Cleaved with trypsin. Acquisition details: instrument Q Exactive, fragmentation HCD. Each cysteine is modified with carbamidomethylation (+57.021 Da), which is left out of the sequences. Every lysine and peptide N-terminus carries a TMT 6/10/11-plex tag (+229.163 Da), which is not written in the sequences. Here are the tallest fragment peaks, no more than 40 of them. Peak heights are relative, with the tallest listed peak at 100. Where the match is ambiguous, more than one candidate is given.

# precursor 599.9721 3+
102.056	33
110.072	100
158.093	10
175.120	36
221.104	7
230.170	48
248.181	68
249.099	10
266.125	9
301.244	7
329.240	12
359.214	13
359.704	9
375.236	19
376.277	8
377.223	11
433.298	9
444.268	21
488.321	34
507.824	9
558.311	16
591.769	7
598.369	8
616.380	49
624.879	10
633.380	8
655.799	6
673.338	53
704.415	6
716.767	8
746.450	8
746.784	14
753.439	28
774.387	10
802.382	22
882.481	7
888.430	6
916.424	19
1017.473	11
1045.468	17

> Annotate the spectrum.
- 175.120: y1 +R
- 375.236: y3 +SL
- 488.321: y4 +L
- 616.380: y5 +Q
- 753.439: y6 +H
- 377.223: y6^2
- 882.481: y7 +E
- 329.240: b1 +V
- 444.268: b2 +D
- 558.311: b3 +N
- 673.338: b4 +D
- 802.382: b5 +E
- 916.424: b6 +N
- 1045.468: b7 +E
- 591.769: b8^2 +H
- 655.799: b9^2 +Q
- 158.093: y1-NH3
- 598.369: y5-H2O
- 301.244: a1
- 774.387: a5
- 888.430: a6
- 1017.473: a7
- 266.125: int. HQ
- 102.056: immonium E
- 110.072: immonium H
- 230.170: whole tag

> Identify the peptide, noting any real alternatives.
- VDNDENEHQLSLR (confidence 99%)

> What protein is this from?
Nucleophosmin (NPM1, P06748), residues 33 to 45.

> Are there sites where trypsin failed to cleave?
There are none.

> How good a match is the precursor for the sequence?
Taking 599.9691 as the calculated m/z, the error equals +4.9 ppm.

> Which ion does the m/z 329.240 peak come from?
m/z 329.240 is due to b1, that is, the first residue (V), charge 1+.